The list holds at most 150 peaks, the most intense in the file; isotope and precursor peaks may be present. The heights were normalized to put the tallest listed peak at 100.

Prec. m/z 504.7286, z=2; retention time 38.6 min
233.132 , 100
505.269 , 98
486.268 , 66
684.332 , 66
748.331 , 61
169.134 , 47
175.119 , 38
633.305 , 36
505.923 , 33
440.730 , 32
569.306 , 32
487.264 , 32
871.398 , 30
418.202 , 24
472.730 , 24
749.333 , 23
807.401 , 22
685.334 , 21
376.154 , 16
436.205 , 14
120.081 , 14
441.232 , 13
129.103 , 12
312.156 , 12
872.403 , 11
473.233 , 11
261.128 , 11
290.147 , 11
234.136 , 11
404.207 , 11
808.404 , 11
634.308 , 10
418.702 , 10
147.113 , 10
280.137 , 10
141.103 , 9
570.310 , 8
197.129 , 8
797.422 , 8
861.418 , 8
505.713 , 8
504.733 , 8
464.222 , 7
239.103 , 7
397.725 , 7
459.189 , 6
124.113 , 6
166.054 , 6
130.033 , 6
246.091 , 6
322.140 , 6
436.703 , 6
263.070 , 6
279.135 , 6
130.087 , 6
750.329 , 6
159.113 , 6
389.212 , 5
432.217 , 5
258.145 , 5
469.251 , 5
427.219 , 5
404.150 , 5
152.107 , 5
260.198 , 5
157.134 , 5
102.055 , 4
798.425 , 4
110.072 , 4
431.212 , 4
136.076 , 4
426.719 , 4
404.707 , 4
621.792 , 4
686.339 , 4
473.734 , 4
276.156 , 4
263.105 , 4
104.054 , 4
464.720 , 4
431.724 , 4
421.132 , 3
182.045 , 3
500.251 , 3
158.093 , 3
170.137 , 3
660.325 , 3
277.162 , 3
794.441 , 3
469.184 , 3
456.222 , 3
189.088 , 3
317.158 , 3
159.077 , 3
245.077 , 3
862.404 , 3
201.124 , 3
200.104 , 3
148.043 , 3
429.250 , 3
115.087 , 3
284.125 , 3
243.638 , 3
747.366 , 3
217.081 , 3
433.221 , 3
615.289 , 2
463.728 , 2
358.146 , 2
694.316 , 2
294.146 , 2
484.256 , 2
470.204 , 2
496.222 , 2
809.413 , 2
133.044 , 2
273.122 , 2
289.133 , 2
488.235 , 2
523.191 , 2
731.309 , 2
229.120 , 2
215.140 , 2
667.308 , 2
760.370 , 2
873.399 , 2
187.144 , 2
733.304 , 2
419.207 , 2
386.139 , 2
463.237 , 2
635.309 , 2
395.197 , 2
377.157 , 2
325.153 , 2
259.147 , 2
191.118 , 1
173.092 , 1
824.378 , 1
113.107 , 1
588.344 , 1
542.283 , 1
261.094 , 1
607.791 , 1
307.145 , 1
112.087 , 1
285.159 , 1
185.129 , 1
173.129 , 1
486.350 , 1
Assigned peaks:
m/z 175.119: y1
m/z 290.147: y2
m/z 389.212: y3
m/z 486.268: y4
m/z 243.638: y4++
m/z 633.305: y5
m/z 317.158: y5++
m/z 748.331: y6
m/z 861.418: y7
m/z 431.212: y7++
m/z 261.128: b2
m/z 376.154: b3
m/z 523.191: b4
m/z 158.093: y1-NH3
m/z 273.122: y2-NH3
m/z 569.306: y5-CH4SO
m/z 615.289: y5-H2O
m/z 285.159: y5-CH4SO++
m/z 684.332: y6-CH4SO
m/z 731.309: y6-NH3
m/z 797.422: y7-CH4SO
m/z 197.129: b2-CH4SO
m/z 312.156: b3-CH4SO
m/z 358.146: b3-H2O
m/z 459.189: b4-CH4SO
m/z 233.132: a2
m/z 472.730: parent-CH4SO++
m/z 496.222: parent-NH3++
m/z 504.733: parent++
m/z 104.054: imm. M
m/z 112.087: imm. R-NH3
m/z 234.136: a2 isotope
m/z 377.157: b3 isotope
m/z 473.233: parent-CH4SO++ isotope
m/z 473.734: parent-CH4SO++ 2nd isotope
m/z 570.310: y5-CH4SO isotope
m/z 634.308: y5 isotope
m/z 635.309: y5 2nd isotope
m/z 685.334: y6-CH4SO isotope
m/z 686.339: y6-CH4SO 2nd isotope
m/z 749.333: y6 isotope
m/z 798.425: y7-CH4SO isotope
Call: M(+15.99)IDM(+15.99)PVDR
Probability: 0.99
Calculated monoisotopic mass: 1007.4416 Da
Precursor mass error: +1.0 ppm
Observed mass: 1007.443 Da

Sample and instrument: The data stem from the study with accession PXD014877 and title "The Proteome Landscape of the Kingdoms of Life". Protease: trypsin. How were the spectra acquired? On Q Exactive, using HCD.